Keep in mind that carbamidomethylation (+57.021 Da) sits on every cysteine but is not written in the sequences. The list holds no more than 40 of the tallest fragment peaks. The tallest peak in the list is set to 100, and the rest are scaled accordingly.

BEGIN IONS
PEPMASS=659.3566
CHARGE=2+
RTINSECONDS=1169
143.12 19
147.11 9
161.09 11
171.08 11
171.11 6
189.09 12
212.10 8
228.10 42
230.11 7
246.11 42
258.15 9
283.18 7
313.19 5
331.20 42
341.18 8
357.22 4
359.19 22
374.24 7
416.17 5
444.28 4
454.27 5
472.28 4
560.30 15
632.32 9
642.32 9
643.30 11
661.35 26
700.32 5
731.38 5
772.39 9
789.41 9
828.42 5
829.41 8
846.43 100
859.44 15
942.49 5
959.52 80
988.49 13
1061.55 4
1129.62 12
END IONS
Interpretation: TSGILGQTGEQVK
ID confidence: 0.99
Modified residues: none | Chemical formula: C55H96N16O21 | Mass error: +3.8 ppm | Measured neutral mass: 1316.699 Da | Residues whose order the peaks leave open: T1-S2, G9-E10, Q11-V12
Assignments:
ion	m/z
int(GI-CO)	143.12
y1+	147.11
a2+	161.09
b2-H2O+	171.08
int(GI)	171.11
b2+	189.09
int(QT-H2O)	212.10
b3-H2O+	228.10
int(QT)	230.11
b3+	246.11
int(SGI)	258.15
a4+	331.20
b4-H2O+	341.18
y3-NH3+	357.22
b4+	359.19
y3+	374.24
a5+	444.28
b5-H2O+	454.27
b5+	472.28
y5+	560.30
y6+	661.35
y7-NH3+	772.39
y7+	789.41
y8-H2O+	828.42
y8-NH3+	829.41
y8+	846.43
y9-NH3+	942.49
y9+	959.52
y11+	1129.62

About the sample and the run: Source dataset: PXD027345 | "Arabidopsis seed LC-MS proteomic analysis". Origin (species): Arabidopsis thaliana. Protease for the digest: trypsin. MS/MS on Q Exactive HF, fragmentation by HCD.